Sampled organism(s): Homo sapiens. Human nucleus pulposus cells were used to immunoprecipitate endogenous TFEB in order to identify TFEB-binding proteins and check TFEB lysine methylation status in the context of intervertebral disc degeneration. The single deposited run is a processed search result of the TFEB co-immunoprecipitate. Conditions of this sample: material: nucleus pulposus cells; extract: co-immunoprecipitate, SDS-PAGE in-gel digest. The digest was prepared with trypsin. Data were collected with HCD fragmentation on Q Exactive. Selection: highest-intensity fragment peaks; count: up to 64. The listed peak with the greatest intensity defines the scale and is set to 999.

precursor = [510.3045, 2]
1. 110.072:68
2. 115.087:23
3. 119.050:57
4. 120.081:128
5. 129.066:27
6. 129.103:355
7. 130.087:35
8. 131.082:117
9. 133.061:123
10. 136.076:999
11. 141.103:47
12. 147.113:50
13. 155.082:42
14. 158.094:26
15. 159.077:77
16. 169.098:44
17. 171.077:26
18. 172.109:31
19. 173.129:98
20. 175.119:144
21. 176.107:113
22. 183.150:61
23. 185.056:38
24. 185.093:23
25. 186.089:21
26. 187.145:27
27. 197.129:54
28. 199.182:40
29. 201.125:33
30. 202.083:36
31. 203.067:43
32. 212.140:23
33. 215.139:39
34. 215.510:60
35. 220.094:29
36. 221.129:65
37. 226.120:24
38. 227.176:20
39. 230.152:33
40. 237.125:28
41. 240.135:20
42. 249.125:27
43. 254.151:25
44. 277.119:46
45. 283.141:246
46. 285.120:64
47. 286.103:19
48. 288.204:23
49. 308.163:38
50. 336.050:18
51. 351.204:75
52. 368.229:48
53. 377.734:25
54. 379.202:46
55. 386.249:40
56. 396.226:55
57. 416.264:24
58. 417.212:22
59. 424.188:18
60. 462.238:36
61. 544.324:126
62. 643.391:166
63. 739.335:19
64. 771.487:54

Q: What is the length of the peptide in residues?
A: Residue count: 8.

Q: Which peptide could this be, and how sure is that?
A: FTKVQQIR
Confidence: 0.99

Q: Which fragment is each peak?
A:
643.391	y5
175.119	y1
120.081	immonium F
544.324	y4
221.129	a2
771.487	y6
386.249	y6++
249.125	b2
158.094	y1-NH3
377.734	y6-NH3++
416.264	y3
288.204	y2

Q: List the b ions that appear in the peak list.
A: b2.

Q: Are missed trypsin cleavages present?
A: 1; cleavage was missed after K3.

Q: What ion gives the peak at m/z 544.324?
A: Ion: y4. m/z: 544.324. Corresponds to the last 4 residues (QQIR), charge 1+.